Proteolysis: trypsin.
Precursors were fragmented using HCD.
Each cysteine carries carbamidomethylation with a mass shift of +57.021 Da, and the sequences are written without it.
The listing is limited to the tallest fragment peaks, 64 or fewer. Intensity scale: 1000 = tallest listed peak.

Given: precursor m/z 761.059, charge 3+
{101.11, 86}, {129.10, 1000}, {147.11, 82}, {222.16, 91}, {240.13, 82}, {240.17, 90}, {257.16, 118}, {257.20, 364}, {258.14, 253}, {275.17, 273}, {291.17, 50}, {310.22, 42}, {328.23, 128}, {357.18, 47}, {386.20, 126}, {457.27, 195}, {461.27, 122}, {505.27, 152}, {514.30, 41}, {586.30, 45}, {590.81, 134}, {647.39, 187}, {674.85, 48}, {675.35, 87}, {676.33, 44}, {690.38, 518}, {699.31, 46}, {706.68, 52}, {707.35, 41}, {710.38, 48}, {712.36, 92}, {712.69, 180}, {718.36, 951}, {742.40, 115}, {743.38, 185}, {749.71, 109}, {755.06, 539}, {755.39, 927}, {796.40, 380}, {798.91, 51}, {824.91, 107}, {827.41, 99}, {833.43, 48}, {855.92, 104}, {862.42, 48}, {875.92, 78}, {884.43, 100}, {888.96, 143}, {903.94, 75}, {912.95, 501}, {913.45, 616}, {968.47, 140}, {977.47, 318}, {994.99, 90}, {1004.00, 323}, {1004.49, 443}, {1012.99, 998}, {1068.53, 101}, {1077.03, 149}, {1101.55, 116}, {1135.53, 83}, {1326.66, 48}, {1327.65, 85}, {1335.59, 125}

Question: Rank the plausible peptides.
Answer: KKAEGGGGGGRPGAPAAGDGKTEQK (99%)

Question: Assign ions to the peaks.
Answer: [(101.11, "a1"), (129.10, "b2++"), (147.11, "y1"), (240.13, "int(APA)"), (240.17, "b2-NH3"), (257.16, "y2-H2O"), (257.20, "b2"), (258.14, "y2-NH3"), (275.17, "y2"), (310.22, "b3-H2O"), (328.23, "b3"), (386.20, "y3-H2O"), (457.27, "b4"), (505.27, "y4"), (514.30, "b5"), (590.81, "b14++"), (674.85, "b16++"), (690.38, "y6"), (710.38, "b17++"), (718.36, "y24+++"), (742.40, "b9"), (755.06, "parent-H2O+++"), (755.39, "parent-NH3+++"), (796.40, "b19++"), (798.91, "y17++"), (824.91, "b20++"), (827.41, "y18++"), (855.92, "y19++"), (862.42, "y8"), (875.92, "y20-NH3++"), (884.43, "y20++"), (888.96, "b21++"), (903.94, "y21-H2O++"), (912.95, "y21++"), (913.45, "y21++ isotope"), (968.47, "y22-H2O++"), (977.47, "y22++"), (994.99, "b23-H2O++"), (1004.00, "b23++"), (1004.49, "y10"), (1012.99, "y23++"), (1068.53, "y24-NH3++"), (1077.03, "y24++"), (1101.55, "y11"), (1326.66, "y14")]